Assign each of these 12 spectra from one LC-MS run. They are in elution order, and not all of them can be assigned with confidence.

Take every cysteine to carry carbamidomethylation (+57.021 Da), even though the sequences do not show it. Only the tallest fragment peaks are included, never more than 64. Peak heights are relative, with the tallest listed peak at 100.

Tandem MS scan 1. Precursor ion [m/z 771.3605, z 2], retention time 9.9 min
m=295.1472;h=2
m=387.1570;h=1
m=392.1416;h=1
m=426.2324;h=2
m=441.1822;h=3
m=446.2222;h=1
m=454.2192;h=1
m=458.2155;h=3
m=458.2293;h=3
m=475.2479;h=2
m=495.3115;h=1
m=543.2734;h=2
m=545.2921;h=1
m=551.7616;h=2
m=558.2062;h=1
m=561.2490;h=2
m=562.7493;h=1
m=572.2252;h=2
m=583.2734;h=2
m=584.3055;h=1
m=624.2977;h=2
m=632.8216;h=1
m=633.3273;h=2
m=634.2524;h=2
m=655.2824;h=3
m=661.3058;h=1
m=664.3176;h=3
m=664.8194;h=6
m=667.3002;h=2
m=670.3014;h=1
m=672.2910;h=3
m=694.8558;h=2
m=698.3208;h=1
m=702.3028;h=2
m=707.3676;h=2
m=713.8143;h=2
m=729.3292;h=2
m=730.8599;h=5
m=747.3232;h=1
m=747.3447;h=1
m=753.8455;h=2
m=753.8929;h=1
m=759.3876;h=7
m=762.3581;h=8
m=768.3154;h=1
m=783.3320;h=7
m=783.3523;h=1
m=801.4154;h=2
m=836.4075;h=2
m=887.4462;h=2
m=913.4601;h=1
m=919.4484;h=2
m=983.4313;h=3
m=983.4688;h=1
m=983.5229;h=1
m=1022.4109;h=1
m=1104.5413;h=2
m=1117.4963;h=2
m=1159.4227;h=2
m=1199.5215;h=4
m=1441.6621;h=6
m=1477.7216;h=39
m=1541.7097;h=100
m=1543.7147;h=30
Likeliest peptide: VDKDTTVQVDM[Oxidation]M[Oxidation]K
Match probability: 90%
Mods: oxidation on M11 and oxidation on M12
Formula: C62H108N16O25S2
Precursor error: -3.1 ppm
Peak annotations:
| m/z | ion |
|---|---|
| 762.3581 | precursor-H2O²⁺ |
| 783.3320 | y6 |
| 759.3876 | b7 |
| 1199.5215 | y10 |
| 655.2824 | y5 |
| 441.1822 | y3 |
| 664.3176 | y11²⁺ |
| 458.2293 | b4 |
| 887.4462 | b8 |
| 698.3208 | b12²⁺ |
| 983.4688 | y8 |

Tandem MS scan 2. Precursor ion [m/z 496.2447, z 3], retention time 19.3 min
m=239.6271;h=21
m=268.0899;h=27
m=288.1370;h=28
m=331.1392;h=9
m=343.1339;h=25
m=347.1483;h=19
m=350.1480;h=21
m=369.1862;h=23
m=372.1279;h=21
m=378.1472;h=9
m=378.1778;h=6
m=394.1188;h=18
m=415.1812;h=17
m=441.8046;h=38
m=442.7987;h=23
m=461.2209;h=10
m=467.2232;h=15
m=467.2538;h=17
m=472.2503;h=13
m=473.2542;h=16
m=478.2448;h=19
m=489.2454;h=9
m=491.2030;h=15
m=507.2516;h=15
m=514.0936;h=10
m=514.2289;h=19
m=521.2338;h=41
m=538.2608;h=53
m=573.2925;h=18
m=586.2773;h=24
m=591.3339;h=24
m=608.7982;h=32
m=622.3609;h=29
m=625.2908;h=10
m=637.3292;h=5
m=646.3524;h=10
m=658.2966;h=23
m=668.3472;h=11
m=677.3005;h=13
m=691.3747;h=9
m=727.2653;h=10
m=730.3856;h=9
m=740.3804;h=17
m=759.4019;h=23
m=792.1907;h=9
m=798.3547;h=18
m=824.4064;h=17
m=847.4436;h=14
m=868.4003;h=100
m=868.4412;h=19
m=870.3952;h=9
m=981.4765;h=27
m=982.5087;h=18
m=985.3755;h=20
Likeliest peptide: RDPHLACVAYER
Match probability: 90%
Mods: only the fixed ones
Formula: C63H99N21O19S
Precursor error: -1.6 ppm
Peak annotations:
| m/z | ion |
|---|---|
| 868.4003 | y7 |
| 538.2608 | y4 |
| 521.2338 | y4-NH3 |
| 981.4765 | y8 |
| 369.1862 | b3 |
| 467.2232 | y3 |
| 637.3292 | y5 |

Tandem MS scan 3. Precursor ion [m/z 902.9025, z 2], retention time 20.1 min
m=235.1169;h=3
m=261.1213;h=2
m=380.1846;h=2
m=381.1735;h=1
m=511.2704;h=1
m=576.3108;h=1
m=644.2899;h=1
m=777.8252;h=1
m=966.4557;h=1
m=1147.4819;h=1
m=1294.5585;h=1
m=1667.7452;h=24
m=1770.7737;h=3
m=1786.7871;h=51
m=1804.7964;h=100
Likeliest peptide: HPYLFSQCQATHCR
Match probability: 90%
Mods: only the fixed ones
Formula: C77H113N25O22S2
Precursor error: -1.6 ppm
Peak annotations:
| m/z | ion |
|---|---|
| 1667.7452 | y13 |
| 235.1169 | b2 |
| 1294.5585 | y10 |
| 1147.4819 | y9 |
| 644.2899 | y5 |
| 511.2704 | b4 |

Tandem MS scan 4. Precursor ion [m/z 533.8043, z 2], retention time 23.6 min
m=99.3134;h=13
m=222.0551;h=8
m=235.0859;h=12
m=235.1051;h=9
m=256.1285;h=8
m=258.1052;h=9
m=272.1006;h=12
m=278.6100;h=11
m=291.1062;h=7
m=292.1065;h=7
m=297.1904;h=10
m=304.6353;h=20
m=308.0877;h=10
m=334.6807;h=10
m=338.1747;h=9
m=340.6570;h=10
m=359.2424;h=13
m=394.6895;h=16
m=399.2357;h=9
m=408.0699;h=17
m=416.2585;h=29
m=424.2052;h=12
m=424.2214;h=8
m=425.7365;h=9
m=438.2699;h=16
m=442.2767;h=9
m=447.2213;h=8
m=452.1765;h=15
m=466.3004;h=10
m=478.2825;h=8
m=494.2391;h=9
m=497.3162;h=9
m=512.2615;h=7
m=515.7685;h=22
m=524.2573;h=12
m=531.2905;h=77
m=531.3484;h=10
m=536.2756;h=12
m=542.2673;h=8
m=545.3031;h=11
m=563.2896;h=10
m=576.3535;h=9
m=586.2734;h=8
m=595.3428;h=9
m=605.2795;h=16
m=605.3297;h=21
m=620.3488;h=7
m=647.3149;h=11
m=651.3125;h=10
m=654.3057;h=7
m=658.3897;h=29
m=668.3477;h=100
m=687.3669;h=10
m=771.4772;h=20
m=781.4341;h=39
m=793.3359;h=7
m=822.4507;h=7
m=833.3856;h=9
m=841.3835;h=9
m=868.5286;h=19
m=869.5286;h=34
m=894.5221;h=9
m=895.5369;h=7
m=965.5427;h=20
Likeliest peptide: TALIHDGLAR
Match probability: 98%
Mods: none
Formula: C46H79N15O14
Precursor error: +0.9 ppm
Peak annotations:
| m/z | ion |
|---|---|
| 668.3477 | y6 |
| 531.2905 | y5 |
| 781.4341 | y7 |
| 416.2585 | y4 |
| 965.5427 | y9 |
| 359.2424 | y3 |
| 334.6807 | y6²⁺ |
| 651.3125 | y6-NH3 |
| 399.2357 | y4-NH3 |
| 894.5221 | y8 |

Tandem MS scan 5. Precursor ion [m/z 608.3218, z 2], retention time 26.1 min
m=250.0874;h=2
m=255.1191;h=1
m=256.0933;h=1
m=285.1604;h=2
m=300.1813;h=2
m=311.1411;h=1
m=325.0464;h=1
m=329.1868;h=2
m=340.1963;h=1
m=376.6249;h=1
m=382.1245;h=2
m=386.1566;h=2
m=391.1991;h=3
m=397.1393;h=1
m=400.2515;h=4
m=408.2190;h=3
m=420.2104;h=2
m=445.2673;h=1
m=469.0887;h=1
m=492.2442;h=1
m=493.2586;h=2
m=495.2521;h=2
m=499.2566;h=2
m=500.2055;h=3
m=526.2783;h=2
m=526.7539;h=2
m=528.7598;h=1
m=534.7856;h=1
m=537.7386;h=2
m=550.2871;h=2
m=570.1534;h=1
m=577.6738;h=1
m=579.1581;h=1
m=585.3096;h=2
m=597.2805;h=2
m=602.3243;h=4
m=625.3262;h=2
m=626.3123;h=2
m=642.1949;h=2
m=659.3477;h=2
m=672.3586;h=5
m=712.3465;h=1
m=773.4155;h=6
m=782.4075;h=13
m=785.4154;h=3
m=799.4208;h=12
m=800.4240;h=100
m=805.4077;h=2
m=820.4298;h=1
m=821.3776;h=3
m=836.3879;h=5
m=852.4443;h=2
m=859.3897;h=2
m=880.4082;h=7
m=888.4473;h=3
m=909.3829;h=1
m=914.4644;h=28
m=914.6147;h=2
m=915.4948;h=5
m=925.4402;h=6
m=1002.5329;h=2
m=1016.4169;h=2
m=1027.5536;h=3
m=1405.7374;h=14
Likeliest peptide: STINPTINAER
Match probability: 65%
Competing matches: none of these (35%)
Peak annotations:
| m/z | ion |
|---|---|
| 800.4240 | y7 |
| 914.4644 | y8 |
| 782.4075 | y7-H2O |
| 602.3243 | y5 |
| 1027.5536 | y9 |
| 626.3123 | PTINAE internal |
| 597.2805 | b6-NH3 |
| 495.2521 | b5-H2O |
| 585.3096 | y5-NH3 |

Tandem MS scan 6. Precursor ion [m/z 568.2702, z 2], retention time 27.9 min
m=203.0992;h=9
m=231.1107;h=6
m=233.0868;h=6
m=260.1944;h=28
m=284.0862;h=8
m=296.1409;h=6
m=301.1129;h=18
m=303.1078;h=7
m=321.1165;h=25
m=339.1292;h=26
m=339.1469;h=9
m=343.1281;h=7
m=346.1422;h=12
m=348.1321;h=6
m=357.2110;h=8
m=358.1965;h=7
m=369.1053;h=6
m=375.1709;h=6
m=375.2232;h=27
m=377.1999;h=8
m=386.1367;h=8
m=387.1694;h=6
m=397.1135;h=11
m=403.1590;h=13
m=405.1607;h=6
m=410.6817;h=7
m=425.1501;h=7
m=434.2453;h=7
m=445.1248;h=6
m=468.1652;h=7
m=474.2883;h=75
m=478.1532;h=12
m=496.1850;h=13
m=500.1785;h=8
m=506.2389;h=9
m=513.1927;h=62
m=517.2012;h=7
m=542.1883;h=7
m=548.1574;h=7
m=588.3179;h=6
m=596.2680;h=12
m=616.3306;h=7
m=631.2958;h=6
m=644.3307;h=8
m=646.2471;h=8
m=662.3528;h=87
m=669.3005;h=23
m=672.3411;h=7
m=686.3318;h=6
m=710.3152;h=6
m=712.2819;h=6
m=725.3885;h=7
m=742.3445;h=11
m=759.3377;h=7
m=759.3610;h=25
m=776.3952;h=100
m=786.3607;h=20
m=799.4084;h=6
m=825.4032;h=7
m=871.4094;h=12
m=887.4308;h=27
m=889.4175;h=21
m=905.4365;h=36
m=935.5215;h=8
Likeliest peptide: ETENGMVDLK
Match probability: 98%
Mods: none
Formula: C46H78N12O19S
Precursor error: +2.8 ppm
Peak annotations:
| m/z | ion |
|---|---|
| 776.3952 | y7 |
| 662.3528 | y6 |
| 474.2883 | y4 |
| 513.1927 | b5-H2O |
| 905.4365 | y8 |
| 260.1944 | y2 |
| 887.4308 | y8-H2O |
| 375.2232 | y3 |
| 759.3610 | y7-NH3 |
| 301.1129 | ENG internal |
| 346.1422 | MVD internal |
| 203.0992 | a2 |
| 357.2110 | y3-H2O |
| 358.1965 | y3-NH3 |

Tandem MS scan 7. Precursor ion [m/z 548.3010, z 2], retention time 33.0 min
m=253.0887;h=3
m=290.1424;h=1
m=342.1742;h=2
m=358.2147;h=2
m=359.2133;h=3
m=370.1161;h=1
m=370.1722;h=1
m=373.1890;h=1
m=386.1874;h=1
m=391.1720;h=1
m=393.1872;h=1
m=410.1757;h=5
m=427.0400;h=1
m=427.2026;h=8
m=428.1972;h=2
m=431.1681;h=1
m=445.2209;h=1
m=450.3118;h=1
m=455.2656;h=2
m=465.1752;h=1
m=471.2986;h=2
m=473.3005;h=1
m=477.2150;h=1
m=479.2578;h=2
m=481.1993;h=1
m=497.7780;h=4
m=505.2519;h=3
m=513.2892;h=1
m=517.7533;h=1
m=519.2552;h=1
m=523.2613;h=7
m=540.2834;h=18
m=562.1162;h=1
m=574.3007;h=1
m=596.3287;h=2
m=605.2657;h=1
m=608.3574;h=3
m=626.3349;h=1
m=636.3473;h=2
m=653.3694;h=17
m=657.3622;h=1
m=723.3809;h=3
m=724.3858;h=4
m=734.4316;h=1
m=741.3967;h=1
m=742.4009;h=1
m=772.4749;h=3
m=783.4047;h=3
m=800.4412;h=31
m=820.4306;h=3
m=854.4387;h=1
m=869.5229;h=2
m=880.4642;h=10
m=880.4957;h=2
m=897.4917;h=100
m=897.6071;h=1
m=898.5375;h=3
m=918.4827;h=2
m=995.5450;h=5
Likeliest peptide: TPPFILHDR
Match probability: 99%
Mods: none
Formula: C51H78N14O13
Precursor error: +0.2 ppm
Peak annotations:
| m/z | ion |
|---|---|
| 897.4917 | y7 |
| 800.4412 | y6 |
| 540.2834 | y4 |
| 653.3694 | y5 |
| 880.4642 | y7-NH3 |
| 427.2026 | y3 |
| 523.2613 | y4-NH3 |
| 410.1757 | y3-NH3 |
| 497.7780 | y8²⁺ |
| 723.3809 | PFILHD internal |
| 783.4047 | y6-NH3 |
| 479.2578 | ILHD internal |
| 636.3473 | y5-NH3 |
| 455.2656 | PPFI internal |
| 290.1424 | y2 |

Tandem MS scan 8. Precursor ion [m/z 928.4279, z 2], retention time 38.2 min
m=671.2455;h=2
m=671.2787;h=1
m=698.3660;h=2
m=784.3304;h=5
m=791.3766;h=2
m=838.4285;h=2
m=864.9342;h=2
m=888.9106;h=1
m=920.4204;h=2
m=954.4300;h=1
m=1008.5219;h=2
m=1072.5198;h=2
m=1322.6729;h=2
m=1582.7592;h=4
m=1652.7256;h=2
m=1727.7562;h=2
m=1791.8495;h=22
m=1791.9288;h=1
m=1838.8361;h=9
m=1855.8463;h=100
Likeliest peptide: SADMEHLGIM[Oxidation]GPM[Oxidation]IHGK
Match probability: 90%
Mods: oxidation on M10 and oxidation on M13
Formula: C77H126N22O25S3
Precursor error: -0.8 ppm
Peak annotations:
| m/z | ion |
|---|---|
| 1855.8463 | precursor |
| 784.3304 | b7 |
| 1582.7592 | y14 |
| 698.3660 | y6 |
| 1652.7256 | b15 |
| 671.2455 | b6 |
| 1322.6729 | y12 |
| 1072.5198 | y10 |
| 838.4285 | y8-CH4SO |
| 954.4300 | b9 |

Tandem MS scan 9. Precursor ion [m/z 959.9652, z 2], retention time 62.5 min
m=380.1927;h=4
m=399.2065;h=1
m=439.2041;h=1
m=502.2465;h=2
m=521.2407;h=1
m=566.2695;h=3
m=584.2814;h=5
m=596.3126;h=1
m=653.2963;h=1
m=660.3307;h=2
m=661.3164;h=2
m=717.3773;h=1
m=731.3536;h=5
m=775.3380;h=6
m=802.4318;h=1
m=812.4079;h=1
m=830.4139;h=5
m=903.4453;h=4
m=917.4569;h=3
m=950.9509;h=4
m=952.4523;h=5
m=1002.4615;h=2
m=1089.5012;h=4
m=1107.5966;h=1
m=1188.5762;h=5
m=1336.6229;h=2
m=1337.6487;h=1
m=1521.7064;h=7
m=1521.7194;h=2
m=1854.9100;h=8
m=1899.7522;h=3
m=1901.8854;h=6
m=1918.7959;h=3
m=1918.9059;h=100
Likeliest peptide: GGPSVWFVSNIDGTHM[Oxidation]AK
Match probability: 90%
Mods: oxidation on M16
Formula: C85H127N23O26S
Precursor error: +6.0 ppm
Peak annotations:
| m/z | ion |
|---|---|
| 1918.9059 | precursor |
| 775.3380 | y7 |
| 584.2814 | b6 |
| 1188.5762 | y11 |
| 830.4139 | b8 |
| 731.3536 | b7 |
| 380.1927 | b5-H2O |
| 1089.5012 | y10 |
| 950.9509 | precursor-H2O²⁺ |
| 566.2695 | b6-H2O |
| 917.4569 | b9 |
| 1521.7194 | y13 |
| 502.2465 | y4 |
| 1002.4615 | y9 |
| 802.4318 | a8 |
| 596.3126 | y6-CH4SO |
| 812.4079 | b8-H2O |

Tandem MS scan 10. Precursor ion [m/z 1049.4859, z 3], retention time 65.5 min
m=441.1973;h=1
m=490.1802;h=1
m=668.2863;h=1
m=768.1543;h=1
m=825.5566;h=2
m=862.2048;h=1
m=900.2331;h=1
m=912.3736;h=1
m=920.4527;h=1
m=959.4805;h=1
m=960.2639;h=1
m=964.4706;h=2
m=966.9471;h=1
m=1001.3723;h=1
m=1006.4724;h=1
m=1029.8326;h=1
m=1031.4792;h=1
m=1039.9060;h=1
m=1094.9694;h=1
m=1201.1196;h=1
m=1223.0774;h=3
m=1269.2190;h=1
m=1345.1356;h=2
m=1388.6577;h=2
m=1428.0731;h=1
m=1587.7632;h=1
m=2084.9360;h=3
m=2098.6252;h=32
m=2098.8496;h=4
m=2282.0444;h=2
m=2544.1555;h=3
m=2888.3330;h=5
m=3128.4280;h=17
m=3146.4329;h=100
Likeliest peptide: EEISGSTYFTVHTPMDQYTACGGKPLEK
Match probability: 60%
Competing matches: none of these (40%)
Peak annotations:
| m/z | ion |
|---|---|
| 3146.4329 | precursor |
| 2888.3330 | y26 |
| 2544.1555 | y22 |
| 959.4805 | y9 |
| 966.9471 | y17²⁺ |
| 1006.4724 | y27³⁺ |
| 441.1973 | b4-H2O |

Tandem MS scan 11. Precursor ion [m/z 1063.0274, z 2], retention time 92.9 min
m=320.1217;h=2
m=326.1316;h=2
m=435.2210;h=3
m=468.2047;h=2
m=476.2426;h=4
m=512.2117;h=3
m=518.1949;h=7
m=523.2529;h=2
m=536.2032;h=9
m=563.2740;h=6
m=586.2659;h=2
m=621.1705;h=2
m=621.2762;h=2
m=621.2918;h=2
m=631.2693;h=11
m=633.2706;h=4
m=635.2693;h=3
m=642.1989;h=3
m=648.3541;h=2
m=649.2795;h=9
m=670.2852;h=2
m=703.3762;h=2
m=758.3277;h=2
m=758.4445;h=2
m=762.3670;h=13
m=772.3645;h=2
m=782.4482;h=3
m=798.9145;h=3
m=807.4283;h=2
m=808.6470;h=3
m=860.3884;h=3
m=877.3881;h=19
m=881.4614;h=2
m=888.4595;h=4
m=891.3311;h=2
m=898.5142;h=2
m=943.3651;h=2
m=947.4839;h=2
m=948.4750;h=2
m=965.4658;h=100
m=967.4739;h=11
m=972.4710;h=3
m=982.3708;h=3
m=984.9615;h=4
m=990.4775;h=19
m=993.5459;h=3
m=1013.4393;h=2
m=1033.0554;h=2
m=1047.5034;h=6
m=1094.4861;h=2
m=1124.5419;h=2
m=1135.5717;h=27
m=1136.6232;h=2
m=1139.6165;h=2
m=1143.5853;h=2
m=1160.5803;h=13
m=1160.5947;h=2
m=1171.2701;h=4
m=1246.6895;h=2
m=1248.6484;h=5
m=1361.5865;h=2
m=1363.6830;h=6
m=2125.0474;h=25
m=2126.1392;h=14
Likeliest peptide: DATM[Oxidation]TILDIGIPTGFSVDSR
Match probability: 90%
Mods: oxidation on M4
Formula: C91H149N23O33S
Precursor error: -0.3 ppm
Peak annotations:
| m/z | ion |
|---|---|
| 965.4658 | y9 |
| 1135.5717 | y11 |
| 2125.0474 | precursor |
| 877.3881 | b8 |
| 990.4775 | b9 |
| 762.3670 | b7 |
| 1160.5803 | b11 |
| 631.2693 | b6-H2O |
| 536.2032 | b5 |
| 649.2795 | b6 |
| 518.1949 | b5-H2O |
| 1047.5034 | b10 |
| 563.2740 | y5 |
| 1363.6830 | y13 |
| 1248.6484 | y12 |
| 476.2426 | y4 |
| 972.4710 | b9-H2O |
| 621.2918 | a6 |

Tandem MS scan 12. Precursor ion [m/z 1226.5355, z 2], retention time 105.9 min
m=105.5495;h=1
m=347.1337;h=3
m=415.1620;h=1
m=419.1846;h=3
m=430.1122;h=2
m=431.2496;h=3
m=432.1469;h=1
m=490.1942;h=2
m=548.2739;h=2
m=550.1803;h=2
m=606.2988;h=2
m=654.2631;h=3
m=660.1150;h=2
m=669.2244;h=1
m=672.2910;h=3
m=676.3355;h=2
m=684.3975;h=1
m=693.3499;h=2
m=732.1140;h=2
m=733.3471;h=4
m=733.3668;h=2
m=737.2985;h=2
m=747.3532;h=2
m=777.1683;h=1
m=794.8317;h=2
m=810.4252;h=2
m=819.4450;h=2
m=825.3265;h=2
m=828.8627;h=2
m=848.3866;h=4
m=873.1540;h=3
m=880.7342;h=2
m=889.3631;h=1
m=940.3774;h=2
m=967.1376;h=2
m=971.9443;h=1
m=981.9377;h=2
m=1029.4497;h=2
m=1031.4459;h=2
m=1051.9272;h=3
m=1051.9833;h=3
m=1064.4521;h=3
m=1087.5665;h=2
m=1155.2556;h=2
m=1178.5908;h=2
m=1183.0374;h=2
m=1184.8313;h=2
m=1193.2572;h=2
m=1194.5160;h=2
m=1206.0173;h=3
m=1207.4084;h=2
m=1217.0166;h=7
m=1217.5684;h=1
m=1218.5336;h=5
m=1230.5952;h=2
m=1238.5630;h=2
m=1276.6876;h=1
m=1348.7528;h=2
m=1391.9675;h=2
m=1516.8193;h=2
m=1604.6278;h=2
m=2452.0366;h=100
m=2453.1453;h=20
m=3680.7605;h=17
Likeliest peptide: DSMGVFTDAGLMFESSTAGGTNTR
Match probability: 55%
Competing matches: none of these (45%)
Peak annotations:
| m/z | ion |
|---|---|
| 676.3355 | y7 |
| 981.9377 | y19²⁺ |
| 548.2739 | y5 |
| 490.1942 | b5 |

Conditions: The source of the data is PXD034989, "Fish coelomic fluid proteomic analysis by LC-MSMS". Proteins were digested with trypsin. Data acquired on timsTOF Pro.